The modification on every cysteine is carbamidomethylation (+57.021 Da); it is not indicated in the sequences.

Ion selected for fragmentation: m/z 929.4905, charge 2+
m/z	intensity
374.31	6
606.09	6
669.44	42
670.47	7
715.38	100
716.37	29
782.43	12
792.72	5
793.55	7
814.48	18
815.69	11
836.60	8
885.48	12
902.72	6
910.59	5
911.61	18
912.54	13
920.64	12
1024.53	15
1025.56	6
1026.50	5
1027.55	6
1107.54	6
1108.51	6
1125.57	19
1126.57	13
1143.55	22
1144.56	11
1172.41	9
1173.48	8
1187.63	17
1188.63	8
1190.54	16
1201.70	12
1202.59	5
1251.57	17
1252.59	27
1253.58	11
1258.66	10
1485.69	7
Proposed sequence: LTTLAMNDLAVPIDQSR
Confidence: possible
Assignments: 715.38 [y6] | 716.37 [y6 M+1] | 1143.55 [b11] | 1125.57 [b11-H2O] | 814.48 [y7] | 885.48 [y8] | 920.64 [prec-H2O^2+] | 1144.56 [b11 M+1] | 1027.55 [b10-NH3]

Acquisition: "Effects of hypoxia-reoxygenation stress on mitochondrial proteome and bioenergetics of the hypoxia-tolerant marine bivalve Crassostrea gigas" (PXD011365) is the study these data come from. Derived from Magallana gigas. Digestion: trypsin. Low-resolution MS/MS; allow 0.5 m/z on fragment masses.